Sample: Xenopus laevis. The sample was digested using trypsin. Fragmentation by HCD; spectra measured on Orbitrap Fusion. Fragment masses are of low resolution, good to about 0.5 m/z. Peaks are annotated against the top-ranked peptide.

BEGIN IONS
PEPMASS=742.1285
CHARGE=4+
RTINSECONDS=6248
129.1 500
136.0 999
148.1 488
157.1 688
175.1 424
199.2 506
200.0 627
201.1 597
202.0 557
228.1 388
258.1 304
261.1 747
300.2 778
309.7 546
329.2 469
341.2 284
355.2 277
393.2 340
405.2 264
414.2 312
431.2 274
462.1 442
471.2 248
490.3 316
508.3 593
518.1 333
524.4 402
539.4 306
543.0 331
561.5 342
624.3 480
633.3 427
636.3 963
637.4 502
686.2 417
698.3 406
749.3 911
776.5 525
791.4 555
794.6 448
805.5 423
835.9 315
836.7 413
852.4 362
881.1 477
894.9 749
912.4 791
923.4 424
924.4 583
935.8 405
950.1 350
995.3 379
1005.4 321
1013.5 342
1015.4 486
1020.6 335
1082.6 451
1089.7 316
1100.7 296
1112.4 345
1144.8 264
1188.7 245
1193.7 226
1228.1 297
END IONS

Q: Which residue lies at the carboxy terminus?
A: That is arginine (R).

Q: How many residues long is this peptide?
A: The peptide has 27 residues.

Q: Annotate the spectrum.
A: 175.1 is y1 +R, 393.2 is y3 +AF, 508.3 is y4 +D, 636.3 is y5 +Q, 749.3 is y6 +I, 912.4 is y7 +Y, 1013.5 is y8 +T, 300.2 is b3 +AEV, 624.3 is b6 +LNP, 157.1 is y1-H2O, 136.0 is immonium Y, 637.4 is y5 isotope

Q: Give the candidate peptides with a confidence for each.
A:
#1 AEVLNPLVNSIQLEGSNSSTYIQDAFR 99%

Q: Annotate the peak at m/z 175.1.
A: It is y1 at m/z 175.1: the last residue (R), charge 1+.

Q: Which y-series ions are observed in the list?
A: y1, y3, y4, y5, y6, y7 and y8.